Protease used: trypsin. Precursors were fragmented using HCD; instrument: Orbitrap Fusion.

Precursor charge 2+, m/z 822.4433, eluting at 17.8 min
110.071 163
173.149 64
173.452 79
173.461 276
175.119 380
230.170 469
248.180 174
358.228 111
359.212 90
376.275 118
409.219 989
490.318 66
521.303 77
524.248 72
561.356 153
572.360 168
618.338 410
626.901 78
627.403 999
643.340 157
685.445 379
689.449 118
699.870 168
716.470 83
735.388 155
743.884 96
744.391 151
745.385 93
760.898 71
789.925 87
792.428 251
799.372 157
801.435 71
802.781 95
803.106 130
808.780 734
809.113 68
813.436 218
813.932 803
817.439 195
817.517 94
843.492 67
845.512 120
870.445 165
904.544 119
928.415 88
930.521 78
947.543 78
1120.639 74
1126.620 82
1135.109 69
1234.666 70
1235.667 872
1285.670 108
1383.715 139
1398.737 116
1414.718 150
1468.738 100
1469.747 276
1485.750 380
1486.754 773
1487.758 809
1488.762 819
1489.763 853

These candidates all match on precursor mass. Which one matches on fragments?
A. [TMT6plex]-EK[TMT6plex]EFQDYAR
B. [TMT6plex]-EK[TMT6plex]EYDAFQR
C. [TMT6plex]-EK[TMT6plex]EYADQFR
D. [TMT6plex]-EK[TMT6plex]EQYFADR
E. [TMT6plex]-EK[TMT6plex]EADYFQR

A fits best. b and y ions matched to peaks: 16 for A, 10 for B, 10 for C, 10 for D and 10 for E.

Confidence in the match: 0.99
Identified fragments:
* 175.119 = y_1
* 409.219 = y_3
* 524.248 = y_4
* 799.372 = y_6
* 928.415 = y_7
* 1285.670 = y_8
* 643.340 = y_8 2+
* 359.212 = b_1
* 716.470 = b_2
* 845.512 = b_3
* 1120.639 = b_5
* 1235.667 = b_6
* 618.338 = b_6 2+
* 1398.737 = b_7
* 699.870 = b_7 2+
* 735.388 = b_8 2+
* 817.517 = a_3
* 813.436 = precursor-H2O 2+
* 813.932 = precursor-NH3 2+
* 230.170 = intact tag